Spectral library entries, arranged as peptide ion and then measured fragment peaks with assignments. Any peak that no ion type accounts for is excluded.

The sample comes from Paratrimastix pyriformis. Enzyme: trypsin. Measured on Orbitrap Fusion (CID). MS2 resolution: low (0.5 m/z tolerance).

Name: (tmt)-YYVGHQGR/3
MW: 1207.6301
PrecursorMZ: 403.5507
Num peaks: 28
136.13 56 imm. Y
175.15 50 y1
232.10 338 y2
249.26 539 y4 2+
277.81 331 y5 2+
327.18 56 y6 2+
342.19 93 y3-H2O
343.22 103 y3-NH3
360.22 999 y3
361.17 114 y3 isotope
393.23 127 b1
394.31 19 b1 isotope
397.80 620 p-H2O 3+
425.29 293 b5 2+
489.36 229 b6 2+
497.22 299 y4
498.24 45 y4 isotope
528.18 39 a2
554.25 591 y5
555.19 113 y5 isotope
556.23 809 b2
627.30 24 a3
653.24 29 y6
655.30 233 b3
656.37 32 b3 isotope
712.28 606 b4
713.37 115 b4 isotope
849.30 26 b5
Probability correct: 0.99

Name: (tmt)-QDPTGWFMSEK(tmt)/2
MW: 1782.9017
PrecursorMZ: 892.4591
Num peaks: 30
330.40 45 a1
358.25 93 b1
376.28 72 y1
456.21 15 b2-NH3
473.27 787 b2
474.31 42 b2 isotope
505.37 38 y2
592.35 78 y3
593.43 12 y3 isotope
671.36 38 b4
728.32 32 b5
870.38 178 y5
871.32 27 y5 isotope
883.66 156 p-H2O 2+
914.51 45 b6
1056.55 52 y6
1061.51 49 b7
1113.68 76 y7
1114.64 11 y7 isotope
1192.64 41 b8
1193.78 13 b8 isotope
1214.65 24 y8
1279.61 27 b9
1293.77 29 y9-H2O
1311.77 999 y9
1312.70 162 y9 isotope
1390.61 13 b10-H2O
1408.81 93 b10 or y10-H2O
1426.71 145 y10
1427.73 18 y10 isotope
Probability correct: 0.99

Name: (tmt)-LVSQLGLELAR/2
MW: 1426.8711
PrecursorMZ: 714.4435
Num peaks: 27
315.30 294 a1
342.23 97 y3-NH3
343.31 540 b1
359.12 195 y3
414.33 238 a2
442.32 437 b2
488.25 39 y4
529.30 162 b3
601.35 56 y5
657.37 438 b4
658.37 390 y6
705.32 390 p-H2O 2+
742.51 96 a5
770.38 331 b5
771.46 354 y7
772.61 82 y7 isotope
827.43 432 b6
899.56 187 y8
940.65 270 b7
968.60 40 y9-H2O
986.62 999 y9
987.69 66 y9 isotope
1069.72 626 b8
1085.70 835 y10
1086.69 83 y10 isotope
1182.80 148 b9
1253.81 265 b10
Probability correct: 0.99

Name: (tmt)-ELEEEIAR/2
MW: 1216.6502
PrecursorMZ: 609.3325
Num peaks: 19
175.15 54 y1
331.24 68 a1
342.22 25 y3-NH3
359.20 425 y3 or b1
444.27 27 a2
472.24 115 b2
473.31 15 b2 isotope
488.29 289 y4
489.31 17 y4 isotope
601.35 323 b3
617.25 162 y5
730.26 379 b4
731.46 20 b4 isotope
746.40 105 y6
831.44 65 a5
859.43 999 y7
972.51 320 b6
1043.54 263 b7
1044.50 20 b7 isotope
Probability correct: 0.99

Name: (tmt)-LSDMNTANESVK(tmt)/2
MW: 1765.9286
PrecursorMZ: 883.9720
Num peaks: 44
315.31 62 a1
343.29 131 b1
376.30 298 y1
430.22 86 b2
475.33 68 y2
527.19 49 b3-H2O
545.25 842 b3
546.24 49 b3 isotope
562.27 300 y3
673.28 33 y4-H2O
676.33 119 b4
691.40 88 y4
788.32 22 y5-NH3
790.38 198 b5
791.49 19 b5 isotope
805.76 267 y5
873.43 30 b6-H2O
875.22 999 p-H2O 2+
876.48 214 y6
891.41 63 b6
944.56 52 b7-H2O
962.42 134 b7
977.55 183 y7
1076.50 84 b8
1091.80 196 y8
1177.54 29 a9
1204.67 21 y9-H2O
1205.78 380 b9
1222.72 760 y9
1223.68 118 y9 isotope
1274.69 37 b10-H2O
1292.68 137 b10
1293.59 16 b10 isotope
1319.66 36 y10-H2O
1320.75 15 y10-H2O isotope
1337.72 73 y10
1338.69 28 y10 isotope
1373.77 74 b11-H2O
1374.87 29 b11-H2O isotope
1391.71 195 b11
1407.75 25 y11-NH3
1408.63 16 y11-NH3 isotope
1424.76 271 y11
1425.69 47 y11 isotope
Probability correct: 0.99